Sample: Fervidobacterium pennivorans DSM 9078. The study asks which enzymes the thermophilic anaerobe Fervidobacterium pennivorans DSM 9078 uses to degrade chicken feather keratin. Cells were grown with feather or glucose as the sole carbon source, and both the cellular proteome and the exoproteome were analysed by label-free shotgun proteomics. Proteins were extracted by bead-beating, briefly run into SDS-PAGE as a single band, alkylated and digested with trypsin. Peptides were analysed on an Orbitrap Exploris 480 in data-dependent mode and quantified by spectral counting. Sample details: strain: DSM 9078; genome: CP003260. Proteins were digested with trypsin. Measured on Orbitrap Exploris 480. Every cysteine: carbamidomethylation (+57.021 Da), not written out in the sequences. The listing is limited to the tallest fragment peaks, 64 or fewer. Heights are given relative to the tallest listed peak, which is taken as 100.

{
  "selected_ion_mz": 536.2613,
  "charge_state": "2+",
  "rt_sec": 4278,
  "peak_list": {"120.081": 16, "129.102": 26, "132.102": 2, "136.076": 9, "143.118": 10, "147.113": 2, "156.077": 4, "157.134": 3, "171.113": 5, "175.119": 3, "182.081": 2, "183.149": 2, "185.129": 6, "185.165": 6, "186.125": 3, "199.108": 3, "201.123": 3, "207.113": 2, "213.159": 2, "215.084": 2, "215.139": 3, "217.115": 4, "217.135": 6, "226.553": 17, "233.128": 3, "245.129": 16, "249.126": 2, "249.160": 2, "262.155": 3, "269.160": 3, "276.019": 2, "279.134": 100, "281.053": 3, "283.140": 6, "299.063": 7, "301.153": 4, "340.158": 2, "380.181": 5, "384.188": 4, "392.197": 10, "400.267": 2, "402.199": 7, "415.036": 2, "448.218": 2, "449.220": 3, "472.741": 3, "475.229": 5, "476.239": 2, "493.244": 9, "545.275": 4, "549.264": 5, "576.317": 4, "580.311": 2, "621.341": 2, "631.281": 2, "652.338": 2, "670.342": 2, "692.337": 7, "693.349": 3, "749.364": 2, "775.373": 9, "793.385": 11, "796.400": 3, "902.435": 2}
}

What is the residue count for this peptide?
9 residues in total.

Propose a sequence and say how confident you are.
DGKPFFTPY
Match confidence: secure

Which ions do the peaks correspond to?
182.08 [y1], 279.13 [y2], 380.18 [y3], 301.15 [b3], 545.28 [b5], 692.34 [b6], 793.39 [b7], 283.14 [b3-H2O], 775.37 [b7-H2O], 171.11 [int(TP-CO)], 186.13 [int(GK)], 199.11 [int(TP)], 217.14 [int(PF-CO)], 245.13 [int(PF)], 249.13 [int(FT)], 392.20 [int(PFF)], 493.24 [int(PFFT)], 120.08 [F immonium], 136.08 [Y immonium]

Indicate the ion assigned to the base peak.
The peak at m/z 279.134 is the ion y2, which here means the last 2 residues (PY), charge 1+.

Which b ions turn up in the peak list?
b3, b5, b6 and b7.